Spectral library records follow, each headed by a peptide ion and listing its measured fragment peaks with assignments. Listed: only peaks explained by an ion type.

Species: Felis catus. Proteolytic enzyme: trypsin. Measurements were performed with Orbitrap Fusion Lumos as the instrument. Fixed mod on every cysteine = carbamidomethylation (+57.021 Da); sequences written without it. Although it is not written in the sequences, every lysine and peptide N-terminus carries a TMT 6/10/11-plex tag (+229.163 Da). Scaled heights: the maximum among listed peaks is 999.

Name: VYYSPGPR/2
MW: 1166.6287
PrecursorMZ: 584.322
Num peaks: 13
175.1184 167 y1+
230.1691 859 cleaved tag
255.1441 252 y2-NH3+
301.2426 213 a1+
329.2371 329 b1+
409.2172 365 y4-NH3+
426.2445 145 y4+
492.3004 328 b2+
655.3612 263 b3+
724.3828 138 b4-H2O+
742.3931 999 b4+
839.3984 654 y7+
896.4634 389 b6+
Estimated confidence: 99%